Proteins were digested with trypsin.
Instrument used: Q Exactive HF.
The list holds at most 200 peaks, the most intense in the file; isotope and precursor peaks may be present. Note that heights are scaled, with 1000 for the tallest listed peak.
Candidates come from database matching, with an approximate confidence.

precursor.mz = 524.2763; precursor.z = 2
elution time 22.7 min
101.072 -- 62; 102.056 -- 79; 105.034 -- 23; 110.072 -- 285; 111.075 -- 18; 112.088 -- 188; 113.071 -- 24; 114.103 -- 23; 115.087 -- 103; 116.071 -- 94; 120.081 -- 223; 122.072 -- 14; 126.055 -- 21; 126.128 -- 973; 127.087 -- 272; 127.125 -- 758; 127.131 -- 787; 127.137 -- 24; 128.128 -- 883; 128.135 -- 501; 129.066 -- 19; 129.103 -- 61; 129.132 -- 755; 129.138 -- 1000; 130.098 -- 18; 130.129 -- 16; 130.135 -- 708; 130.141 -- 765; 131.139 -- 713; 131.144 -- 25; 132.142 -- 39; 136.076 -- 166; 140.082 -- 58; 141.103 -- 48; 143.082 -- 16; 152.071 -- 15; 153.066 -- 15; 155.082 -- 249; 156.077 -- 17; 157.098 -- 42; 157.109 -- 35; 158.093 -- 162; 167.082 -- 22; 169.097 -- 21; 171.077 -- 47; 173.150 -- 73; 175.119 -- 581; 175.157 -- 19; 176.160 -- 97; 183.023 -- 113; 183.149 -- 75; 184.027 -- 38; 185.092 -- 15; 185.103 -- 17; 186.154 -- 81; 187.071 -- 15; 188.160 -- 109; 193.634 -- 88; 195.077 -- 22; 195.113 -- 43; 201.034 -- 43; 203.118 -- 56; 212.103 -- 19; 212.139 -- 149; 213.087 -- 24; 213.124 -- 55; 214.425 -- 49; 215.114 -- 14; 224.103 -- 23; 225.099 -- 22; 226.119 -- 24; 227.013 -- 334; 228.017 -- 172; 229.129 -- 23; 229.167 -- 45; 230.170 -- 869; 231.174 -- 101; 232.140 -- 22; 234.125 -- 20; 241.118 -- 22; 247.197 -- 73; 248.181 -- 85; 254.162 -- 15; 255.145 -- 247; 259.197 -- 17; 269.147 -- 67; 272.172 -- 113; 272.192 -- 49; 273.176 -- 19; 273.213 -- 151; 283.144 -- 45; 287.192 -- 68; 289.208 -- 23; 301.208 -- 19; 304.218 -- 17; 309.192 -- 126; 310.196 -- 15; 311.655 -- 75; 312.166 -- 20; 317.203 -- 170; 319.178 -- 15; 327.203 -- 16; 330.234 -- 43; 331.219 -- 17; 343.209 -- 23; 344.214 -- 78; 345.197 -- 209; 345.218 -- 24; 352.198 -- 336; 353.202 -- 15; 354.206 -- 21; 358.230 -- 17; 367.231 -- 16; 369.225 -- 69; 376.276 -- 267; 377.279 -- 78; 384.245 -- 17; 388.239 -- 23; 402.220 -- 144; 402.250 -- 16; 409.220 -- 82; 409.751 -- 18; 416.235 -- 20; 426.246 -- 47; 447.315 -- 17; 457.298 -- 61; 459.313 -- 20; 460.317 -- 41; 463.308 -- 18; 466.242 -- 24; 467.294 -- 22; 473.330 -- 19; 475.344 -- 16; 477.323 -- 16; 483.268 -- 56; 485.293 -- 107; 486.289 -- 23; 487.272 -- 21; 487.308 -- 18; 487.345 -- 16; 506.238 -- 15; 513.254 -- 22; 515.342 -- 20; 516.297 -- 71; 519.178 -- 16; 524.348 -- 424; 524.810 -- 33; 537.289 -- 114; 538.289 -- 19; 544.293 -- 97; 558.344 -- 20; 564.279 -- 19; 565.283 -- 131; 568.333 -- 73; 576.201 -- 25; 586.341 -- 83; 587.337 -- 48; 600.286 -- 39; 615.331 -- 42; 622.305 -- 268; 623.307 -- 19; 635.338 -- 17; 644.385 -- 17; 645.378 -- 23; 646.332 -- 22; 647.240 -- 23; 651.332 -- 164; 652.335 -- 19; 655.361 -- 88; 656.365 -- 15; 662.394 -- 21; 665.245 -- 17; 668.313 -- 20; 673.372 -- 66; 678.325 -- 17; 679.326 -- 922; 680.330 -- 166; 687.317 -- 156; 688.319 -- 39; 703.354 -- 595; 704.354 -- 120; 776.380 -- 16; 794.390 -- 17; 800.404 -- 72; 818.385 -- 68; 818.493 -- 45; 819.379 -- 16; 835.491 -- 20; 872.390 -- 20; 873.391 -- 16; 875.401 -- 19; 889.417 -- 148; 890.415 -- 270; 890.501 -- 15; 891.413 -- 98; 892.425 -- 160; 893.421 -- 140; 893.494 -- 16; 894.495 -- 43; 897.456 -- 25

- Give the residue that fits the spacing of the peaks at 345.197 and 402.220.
  A residue mass of 57.021, that of glycine (G), matches the observed gap of 57.023.

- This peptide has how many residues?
  The peptide is 8 residues long.

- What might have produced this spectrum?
  * (tmt)-DGYGGPPR	very high, 99%

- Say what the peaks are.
  175.12 y(1), 272.17 y(2), 369.23 y(3), 426.25 y(4), 483.27 y(5), 646.33 y(6), 703.35 y(7), 345.20 b(1), 402.22 b(2), 565.28 b(3), 622.31 b(4), 679.33 b(5), 776.38 b(6), 157.11 y(1)-H2O, 158.09 y(1)-NH3, 254.16 y(2)-H2O, 255.15 y(2)-NH3, 352.20 y(3)-NH3, 409.22 y(4)-NH3, 466.24 y(5)-NH3, 317.20 a(1), 537.29 a(3), 651.33 a(5), 212.10 int GGP, 112.09 imm(R-NH3), 136.08 imm(Y), 230.17 cleaved tag, 126.13 tag reporter, 127.13 tag reporter, 127.13 tag reporter, 127.14 tag reporter, 128.13 tag reporter, 128.14 tag reporter, 129.13 tag reporter, 129.14 tag reporter, 130.13 tag reporter, 130.14 tag reporter, 130.14 tag reporter, 131.14 tag reporter, 131.14 tag reporter, 132.14 tag reporter 13C, 231.17 cleaved tag 13C, 273.18 y(2) 13C, 353.20 y(3)-NH3 13C, 538.29 a(3) 13C, 623.31 b(4) 13C, 652.34 a(5) 13C, 680.33 b(5) 13C, 704.35 y(7) 13C

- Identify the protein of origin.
  RNA-binding motif protein, X chromosome (Rbmx, Q9WV02), residues 188 to 195.

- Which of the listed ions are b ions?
  b1, b2, b3, b4, b5 and b6.

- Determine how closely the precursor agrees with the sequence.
  +3.1 ppm, based on a calculated m/z of 524.2747.

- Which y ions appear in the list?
  y1, y2, y3, y4, y5, y6 and y7.